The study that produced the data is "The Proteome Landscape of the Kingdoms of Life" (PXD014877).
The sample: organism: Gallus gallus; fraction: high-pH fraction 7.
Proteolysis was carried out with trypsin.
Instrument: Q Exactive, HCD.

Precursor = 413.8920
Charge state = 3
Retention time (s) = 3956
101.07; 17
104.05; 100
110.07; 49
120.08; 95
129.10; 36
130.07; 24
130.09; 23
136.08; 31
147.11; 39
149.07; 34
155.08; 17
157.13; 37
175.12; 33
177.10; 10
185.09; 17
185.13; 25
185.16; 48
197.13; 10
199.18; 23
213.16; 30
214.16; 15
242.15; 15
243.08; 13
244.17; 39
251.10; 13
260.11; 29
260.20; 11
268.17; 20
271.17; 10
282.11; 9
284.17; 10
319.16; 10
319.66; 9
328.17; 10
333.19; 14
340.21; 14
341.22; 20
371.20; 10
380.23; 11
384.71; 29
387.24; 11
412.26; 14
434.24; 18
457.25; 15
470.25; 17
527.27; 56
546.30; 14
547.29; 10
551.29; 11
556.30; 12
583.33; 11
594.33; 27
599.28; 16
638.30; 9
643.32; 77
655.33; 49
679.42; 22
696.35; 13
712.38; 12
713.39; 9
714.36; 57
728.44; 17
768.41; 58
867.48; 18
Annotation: {"y1": 175.12, "y3": 333.19, "y4": 470.25, "y5": 527.27, "y6": 655.33, "y6++": 328.17, "y7": 768.41, "y7++": 384.71, "y8": 867.48, "y8++": 434.24, "b2": 260.11, "y6-NH3": 638.30, "y6-H2O++": 319.16, "y6-NH3++": 319.66, "y10-NH3++": 546.30, "b2-NH3": 243.08, "internal QIV": 341.22, "imm Q": 101.07, "imm M": 104.05, "imm H": 110.07}
Assignment: MQIVLQGHGTR (secure)
Mods: none
Explained intensity: 36%
Backbone bonds with an ion: 8 of 10
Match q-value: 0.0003
Order not fixed by the main ion series: M1-Q2, G9-T10